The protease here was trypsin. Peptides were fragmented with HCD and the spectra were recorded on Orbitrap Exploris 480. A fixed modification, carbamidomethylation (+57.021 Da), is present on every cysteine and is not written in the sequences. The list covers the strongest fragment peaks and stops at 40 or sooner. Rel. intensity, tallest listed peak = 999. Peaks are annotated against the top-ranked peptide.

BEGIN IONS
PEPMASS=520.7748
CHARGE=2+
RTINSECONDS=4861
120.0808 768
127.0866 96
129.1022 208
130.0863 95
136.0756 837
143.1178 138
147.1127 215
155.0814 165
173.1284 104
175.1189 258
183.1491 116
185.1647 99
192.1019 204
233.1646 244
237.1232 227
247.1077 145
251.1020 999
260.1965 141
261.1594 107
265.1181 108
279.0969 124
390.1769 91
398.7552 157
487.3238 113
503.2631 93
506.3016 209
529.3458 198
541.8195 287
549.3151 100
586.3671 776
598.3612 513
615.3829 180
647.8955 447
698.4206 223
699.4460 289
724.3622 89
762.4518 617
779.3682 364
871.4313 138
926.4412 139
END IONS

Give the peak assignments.
147.1127 (y1) | 260.1965 (y2) | 487.3238 (y4) | 615.3829 (y5) | 762.4518 (y6) | 279.0969 (b2) | 129.1022 (y1-H2O) | 130.0863 (y1-NH3) | 598.3612 (y5-NH3) | 251.1020 (a2) | 390.1769 (internal-FQN) | 503.2631 (internal-FQNI) | 120.0808 (imm(F)) | 136.0756 (imm(Y))

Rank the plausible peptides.
DYFQNILK (confident)